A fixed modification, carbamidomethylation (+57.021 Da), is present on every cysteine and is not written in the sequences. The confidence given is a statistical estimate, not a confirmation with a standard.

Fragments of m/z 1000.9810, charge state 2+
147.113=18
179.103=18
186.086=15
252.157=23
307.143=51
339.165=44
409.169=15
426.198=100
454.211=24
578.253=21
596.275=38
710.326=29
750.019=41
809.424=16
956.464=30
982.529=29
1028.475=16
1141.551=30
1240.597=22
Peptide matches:
* [Gln->pyro-Glu]-QNLSSTFVNAFVNAAFCK (99%)
Molecular formula: C90H133N23O27S
Calculated mass: 1999.9462 Da
Cleavages seen: 8 of 17
Protein: 26S proteasome regulatory subunit RPN1, putative (PF3D7_0205900, O96153)
Protein's organism: Plasmodium falciparum
Neutral mass: 1999.947 Da
Ions assigned: [(147.113, "y1"), (186.086, "internal NA"), (307.143, "y2"), (339.165, "b3"), (409.169, "b4-NH3"), (426.198, "b4"), (454.211, "y3"), (710.326, "y6"), (956.464, "y8"), (1028.475, "b10-NH3"), (1141.551, "y10")]

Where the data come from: Taxon: Plasmodium falciparum 3D7. Experimental condition: genotype: episomal PfRbx1-myc expression; treatment: Myc-Trap immunoprecipitation; extract: anti-Myc immunoprecipitate eluate. The proteins had been digested by trypsin. Spectra from Q Exactive HF, fragmentation method HCD.